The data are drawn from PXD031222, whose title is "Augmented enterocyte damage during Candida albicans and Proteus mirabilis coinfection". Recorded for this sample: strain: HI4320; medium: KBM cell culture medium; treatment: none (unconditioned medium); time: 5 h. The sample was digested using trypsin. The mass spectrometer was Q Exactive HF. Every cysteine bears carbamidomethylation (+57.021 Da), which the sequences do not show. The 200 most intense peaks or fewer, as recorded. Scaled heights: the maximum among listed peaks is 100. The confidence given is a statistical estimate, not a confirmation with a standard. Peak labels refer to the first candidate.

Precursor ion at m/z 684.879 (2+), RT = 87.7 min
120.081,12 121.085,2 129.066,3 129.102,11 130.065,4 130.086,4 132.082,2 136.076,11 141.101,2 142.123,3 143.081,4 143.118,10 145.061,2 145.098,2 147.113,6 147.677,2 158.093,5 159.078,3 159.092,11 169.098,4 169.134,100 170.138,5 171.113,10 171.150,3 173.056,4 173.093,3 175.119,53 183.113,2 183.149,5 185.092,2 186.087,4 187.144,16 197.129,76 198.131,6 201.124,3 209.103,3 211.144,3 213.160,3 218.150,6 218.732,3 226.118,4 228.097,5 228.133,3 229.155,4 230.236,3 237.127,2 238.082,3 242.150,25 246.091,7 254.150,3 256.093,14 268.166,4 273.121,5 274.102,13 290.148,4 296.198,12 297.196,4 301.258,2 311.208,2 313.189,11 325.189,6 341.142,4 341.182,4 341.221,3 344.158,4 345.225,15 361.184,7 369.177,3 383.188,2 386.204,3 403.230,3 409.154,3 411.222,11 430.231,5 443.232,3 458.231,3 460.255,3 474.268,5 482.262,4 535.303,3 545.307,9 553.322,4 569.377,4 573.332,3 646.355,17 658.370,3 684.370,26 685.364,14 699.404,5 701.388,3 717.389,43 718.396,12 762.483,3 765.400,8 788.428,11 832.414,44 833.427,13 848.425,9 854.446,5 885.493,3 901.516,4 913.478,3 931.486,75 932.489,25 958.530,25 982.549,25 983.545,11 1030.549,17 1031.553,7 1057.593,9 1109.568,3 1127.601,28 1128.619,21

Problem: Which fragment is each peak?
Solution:
ion	m/z
b2	129.066
y1-17	158.093
y1	175.119
b3	242.150
int GIP	268.166
y2-17	273.121
y2	290.148
int PVV	296.198
y3-17	344.158
y3	361.184
int PVVD	411.222
y4	474.268
int PVVDA	482.262
y5	545.307
y6	646.355
y7	717.389
y7 13C	718.396
y8	832.414
y9-18	913.478
y9	931.486
y9 13C	932.489
y10	1030.549
y10 13C	1031.553
y11	1127.601

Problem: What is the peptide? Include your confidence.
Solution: AGIPVVDATAIADR, very high, 99%